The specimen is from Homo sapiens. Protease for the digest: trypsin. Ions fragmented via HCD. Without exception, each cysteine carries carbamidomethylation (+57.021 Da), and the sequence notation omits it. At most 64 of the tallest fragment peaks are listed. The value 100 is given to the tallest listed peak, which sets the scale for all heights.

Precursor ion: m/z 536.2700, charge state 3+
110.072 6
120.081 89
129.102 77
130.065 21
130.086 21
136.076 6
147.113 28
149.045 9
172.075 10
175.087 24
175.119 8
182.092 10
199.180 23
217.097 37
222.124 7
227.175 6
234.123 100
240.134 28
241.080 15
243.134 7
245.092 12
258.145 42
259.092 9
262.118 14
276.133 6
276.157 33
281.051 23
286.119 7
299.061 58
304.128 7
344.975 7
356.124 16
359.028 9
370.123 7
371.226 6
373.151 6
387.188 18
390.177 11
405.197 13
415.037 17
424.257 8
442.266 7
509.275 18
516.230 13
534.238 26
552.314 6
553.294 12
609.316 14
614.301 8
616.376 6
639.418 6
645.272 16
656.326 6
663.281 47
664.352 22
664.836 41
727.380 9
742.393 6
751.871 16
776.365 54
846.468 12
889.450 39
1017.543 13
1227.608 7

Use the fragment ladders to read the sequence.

The precursor, m/z 536.2700 with charge state 3+, has neutral mass 1605.788 Da.

The y ions, taken from the C-terminus, build up from water plus a proton (19.018):
y1 147.113: +128.095 = K
y2 276.157: +129.044 = E
y3 405.197: +129.040 = E
y4 534.238: +129.041 = E
y5 663.281: +129.043 = E
y6 776.365: +113.084 = L/I
y7 889.450: +113.085 = L/I
y8 1017.543: +128.093 = K
From the last y ion to the intact peptide (MH+): 589.25 = a stretch that the mass alone does not identify

b series read N-terminus first; origin at a proton (1.007):
b2 262.118: +261.111 = tentatively F + N, order unknown
b3 390.177: +128.059 = Q

Given the precursor mass, the b ion at 390.177 and the y ion at 1017.543 break bonds that are 200.08 apart: tentatively A + E, order unknown

From these steps alone: <261.111>Q<200.08>KLLEEEEK. L = Leu or Ile.

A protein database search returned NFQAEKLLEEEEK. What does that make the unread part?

NF accounts for the 261.111 gap (calc. 261.111).
AE accounts for the 200.08 gap (calc. 200.080).
Calculated mass 1605.789 Da; observed 1605.788 Da.

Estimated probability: 0.99
Matched peaks:
a2: 234.12
immonium F: 120.08
y1-H2O: 129.10
y6: 776.37
y5: 663.28
y2-H2O: 258.15
y11-NH3^2: 664.84
y7: 889.45
y2: 276.16
y1: 147.11
y4: 534.24
internal-LL-CO: 199.18
y1-NH3: 130.09
y8^2: 509.28
y3-H2O: 387.19
y5-H2O: 645.27
internal-EE-H2O: 241.08
b2: 262.12
y10^2: 609.32
y8: 1017.54
y4-H2O: 516.23
y3: 405.20
b2-NH3: 245.09
b3: 390.18
internal-EE: 259.09
internal-AEKL: 442.27
internal-LE: 243.13
internal-EKL: 371.23
internal-LL: 227.18
internal-FQ: 276.13
b3-NH3: 373.15